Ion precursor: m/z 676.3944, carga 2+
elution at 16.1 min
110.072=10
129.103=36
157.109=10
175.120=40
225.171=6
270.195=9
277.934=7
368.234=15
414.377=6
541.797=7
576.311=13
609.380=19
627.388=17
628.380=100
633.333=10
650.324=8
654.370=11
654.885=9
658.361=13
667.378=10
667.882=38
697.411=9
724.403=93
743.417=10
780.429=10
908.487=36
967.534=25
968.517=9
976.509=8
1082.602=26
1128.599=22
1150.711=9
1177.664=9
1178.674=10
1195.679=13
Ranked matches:
- RIPIEDTAAPIR (99%)
Mods: none
Calculated mass: 1350.7619 Da
Precursor error: +9.1 ppm
Intensity explained: 65%
Order not shown by the fragments: P3-E5, T7-A9, P10-I11
Fragment annotation: {"y6": 628.380, "b6": 724.403, "y1": 175.120, "precursor-17^2": 667.882, "y10": 1082.602, "b9": 967.534, "b5": 609.380, "y3-17": 368.234, "y11": 1195.679, "y1-18": 157.109, "y7": 743.417, "y11-17": 1178.674, "precursor-18^2": 667.378, "b11": 1177.664, "y9-17": 968.517, "b2": 270.195, "y10^2": 541.797}

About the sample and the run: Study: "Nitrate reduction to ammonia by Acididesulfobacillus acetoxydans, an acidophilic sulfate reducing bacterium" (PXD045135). The sample is from Acididesulfobacillus acetoxydans. The sample: strain: DSM 29876; material: cells; medium: anoxic basal medium with glycerol and yeast extract; time: mid-exponential phase; treatment: nitrate as electron acceptor (20 mM nitrate). Cleavage enzyme: trypsin. Recorded with HCD fragmentation (instrument: Orbitrap Exploris 480).